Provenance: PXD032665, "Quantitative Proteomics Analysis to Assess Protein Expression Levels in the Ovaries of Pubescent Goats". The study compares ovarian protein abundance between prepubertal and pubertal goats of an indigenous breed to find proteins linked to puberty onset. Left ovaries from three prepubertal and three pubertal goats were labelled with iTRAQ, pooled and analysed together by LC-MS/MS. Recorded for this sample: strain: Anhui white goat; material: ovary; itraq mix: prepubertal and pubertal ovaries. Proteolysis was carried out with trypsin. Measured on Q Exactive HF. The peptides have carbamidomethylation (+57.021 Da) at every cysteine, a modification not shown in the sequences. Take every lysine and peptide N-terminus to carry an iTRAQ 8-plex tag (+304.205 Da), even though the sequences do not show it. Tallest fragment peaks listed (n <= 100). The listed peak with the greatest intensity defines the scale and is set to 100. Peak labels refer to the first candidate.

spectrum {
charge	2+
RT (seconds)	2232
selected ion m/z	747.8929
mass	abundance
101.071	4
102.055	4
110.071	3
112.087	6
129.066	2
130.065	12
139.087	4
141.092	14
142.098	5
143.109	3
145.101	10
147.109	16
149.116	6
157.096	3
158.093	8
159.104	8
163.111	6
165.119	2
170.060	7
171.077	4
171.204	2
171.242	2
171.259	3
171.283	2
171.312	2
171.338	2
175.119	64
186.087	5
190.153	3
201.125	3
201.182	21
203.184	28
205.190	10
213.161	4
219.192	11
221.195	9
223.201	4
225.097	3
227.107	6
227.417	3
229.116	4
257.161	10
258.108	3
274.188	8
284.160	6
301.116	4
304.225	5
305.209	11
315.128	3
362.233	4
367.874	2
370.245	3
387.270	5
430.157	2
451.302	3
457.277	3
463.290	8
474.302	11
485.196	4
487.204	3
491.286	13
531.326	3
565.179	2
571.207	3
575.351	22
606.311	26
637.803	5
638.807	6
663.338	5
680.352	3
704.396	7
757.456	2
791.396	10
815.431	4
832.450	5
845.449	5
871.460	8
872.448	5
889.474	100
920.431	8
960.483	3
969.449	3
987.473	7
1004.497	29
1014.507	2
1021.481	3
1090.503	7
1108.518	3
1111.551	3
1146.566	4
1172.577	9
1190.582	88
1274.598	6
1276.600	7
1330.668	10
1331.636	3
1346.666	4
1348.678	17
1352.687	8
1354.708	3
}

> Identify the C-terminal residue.
That is arginine (R).

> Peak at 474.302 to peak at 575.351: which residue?
The step is 101.049; threonine (T) has residue mass 101.048 and matches it.

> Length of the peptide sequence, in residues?
Residue count: 10.

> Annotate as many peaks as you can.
{"175.119": "y1+ +R", "274.188": "y2+ +V", "387.270": "y3+ +L", "474.302": "y4+ +S", "575.351": "y5+ +T", "704.396": "y6+ +E", "832.450": "y7+ +Q", "889.474": "y8+ +G", "1004.497": "y9+ +N[+0.9840]", "491.286": "b1+ +W", "606.311": "b2+ +N[+0.9840]", "663.338": "b3+ +G", "791.396": "b4+ +Q", "920.431": "b5+ +E", "1021.481": "b6+ +T", "1108.518": "b7+ +S", "158.093": "y1-NH3+", "257.161": "y2-NH3+", "370.245": "y3-NH3+", "457.277": "y4-NH3+", "815.431": "y7-NH3+", "871.460": "y8-H2O+", "872.448": "y8-NH3+", "987.473": "y9-NH3+", "1090.503": "b7-H2O+", "463.290": "a1+", "186.087": "int. GQ", "201.125": "int. SL", "213.161": "int. LV", "258.108": "int. QE", "301.116": "int. N[+0.9840]GQ", "315.128": "int. GQE", "430.157": "int. N[+0.9840]GQE", "101.071": "imm Q", "102.055": "imm E", "112.087": "imm R-NH3"}

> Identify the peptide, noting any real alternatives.
WN[+0.9840]GQETSLVR
Estimated confidence: 99%

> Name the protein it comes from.
Fatty acid binding protein 3 (H-FABP, Q6S4N9), residues 98 to 107.

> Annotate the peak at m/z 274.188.
Ion: y2+. m/z: 274.188. Corresponds to the last 2 residues (VR), charge 1+.

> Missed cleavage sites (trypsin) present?
None.

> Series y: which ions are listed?
y1, y2, y3, y4, y5, y6, y7, y8 and y9.